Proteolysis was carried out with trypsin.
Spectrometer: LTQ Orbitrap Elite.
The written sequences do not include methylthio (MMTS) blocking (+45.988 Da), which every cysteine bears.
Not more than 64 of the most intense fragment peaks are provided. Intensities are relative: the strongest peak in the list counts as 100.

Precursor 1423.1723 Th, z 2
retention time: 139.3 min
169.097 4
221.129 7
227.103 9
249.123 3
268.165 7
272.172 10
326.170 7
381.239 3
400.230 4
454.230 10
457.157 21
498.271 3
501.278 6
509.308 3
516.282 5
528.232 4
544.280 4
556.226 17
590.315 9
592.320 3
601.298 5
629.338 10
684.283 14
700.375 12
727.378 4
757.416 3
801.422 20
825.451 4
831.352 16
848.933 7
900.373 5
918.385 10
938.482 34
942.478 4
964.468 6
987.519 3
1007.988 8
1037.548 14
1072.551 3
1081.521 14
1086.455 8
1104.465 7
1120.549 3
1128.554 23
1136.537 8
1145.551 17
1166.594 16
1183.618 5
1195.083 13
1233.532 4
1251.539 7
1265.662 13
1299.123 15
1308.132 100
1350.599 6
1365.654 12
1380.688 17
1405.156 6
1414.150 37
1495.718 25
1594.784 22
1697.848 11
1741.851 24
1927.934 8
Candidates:
- DDPEVQFSWFVDDVEVHTAQTKPR (90%)
Error: -1.9 ppm
Intensity explained: 53%
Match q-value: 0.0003
Measured neutral mass: 2844.330 Da
Annotated peaks: y2 (272.172); y16 (1927.934); y16++ (964.468); y17++ (1007.988); y18++ (1081.521); y19++ (1145.551); y20++ (1195.083); y22++ (1308.132); y23++ (1365.654); b4 (457.157); b5 (556.226); b6 (684.283); b7 (831.352); b8 (918.385); b9 (1104.465); b10 (1251.539); b11 (1350.599); y18-H2O++ (1072.551); y22-H2O++ (1299.123); b8-H2O (900.373); b9-H2O (1086.455); b10-H2O (1233.532); a5 (528.232); parent-H2O++ (1414.150); internal-PE (227.103); internal-PEV (326.170); internal-PEVQ (454.230); internal-PEVQF (601.298)